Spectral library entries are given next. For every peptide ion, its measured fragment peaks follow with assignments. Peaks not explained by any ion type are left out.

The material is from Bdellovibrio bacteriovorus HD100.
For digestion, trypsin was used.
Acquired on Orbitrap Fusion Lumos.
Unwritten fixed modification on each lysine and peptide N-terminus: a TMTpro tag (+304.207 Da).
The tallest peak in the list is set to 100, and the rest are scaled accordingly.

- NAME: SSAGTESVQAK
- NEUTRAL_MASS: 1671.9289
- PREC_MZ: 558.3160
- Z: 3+
305.214: 14 intact tag
392.247: 12 b1+
451.320: 74 y1+
479.277: 22 b2+
522.358: 100 y2+
550.317: 40 b3+
607.339: 53 b4+
633.388: 36 y3-NH3+
650.414: 52 y3+
690.373: 25 b5-H2O+
708.385: 39 b5+
749.485: 11 y4+
837.428: 34 b6+
906.445: 65 b7-H2O+
924.459: 33 b7+
1023.532: 11 b8+
ID confidence: confident, 99%

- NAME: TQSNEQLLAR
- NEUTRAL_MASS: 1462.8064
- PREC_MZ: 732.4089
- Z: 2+
175.118: 100 y1+
229.130: 21 y2-NH3+
246.155: 22 y2+
305.214: 33 intact tag
342.213: 15 y3-NH3+
359.239: 20 y3+
378.267: 20 a1+
406.262: 51 b1+
472.323: 24 y4+
534.319: 56 b2+
600.380: 80 y5+
621.353: 27 b3+
723.906: 73 precursor-NH3++
735.395: 31 b4+
864.442: 54 b5+
930.495: 18 y8+
992.496: 51 b6+
1041.544: 15 y9-NH3+
1058.553: 16 y9+
1105.589: 21 b7+
ID confidence: confident, 99%

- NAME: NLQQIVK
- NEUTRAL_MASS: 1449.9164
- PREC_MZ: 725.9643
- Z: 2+
305.213: 22 intact tag
391.262: 8 a1+
419.256: 58 b1+
451.318: 100 y1+
504.344: 22 a2+
532.340: 45 b2+
550.387: 64 y2+
632.401: 16 a3+
660.399: 60 b3+
663.470: 42 y3+
717.450: 35 precursor-NH3++
760.463: 16 a4+
774.504: 13 y4-NH3+
788.457: 91 b4+
791.528: 33 y4+
873.549: 14 a5+
884.514: 7 b5-NH3+
901.538: 66 b5+
919.588: 20 y5+
1000.609: 55 b6+
1032.672: 14 y6+
ID confidence: confident, 99%

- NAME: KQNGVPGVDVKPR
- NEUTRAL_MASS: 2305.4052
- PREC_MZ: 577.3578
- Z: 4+
255.145: 12 y2-NH3+
272.172: 22 y2+
305.214: 13 intact tag
352.741: 4 y3++
369.176: 11 internal-PGVD
369.261: 13 b1++
402.275: 74 y4++
433.292: 8 b2++
490.314: 16 b3++
518.823: 45 b4++
568.358: 68 b5++
586.359: 57 y8++
645.394: 6 b7++
752.442: 21 b9++
803.544: 23 y4+
1074.661: 7 y7+
1135.709: 5 b5+
1154.689: 6 y8-NH3+
1171.711: 100 y8+
1441.841: 5 y11+
1442.849: 5 y11+ M+1
ID confidence: confident, 99%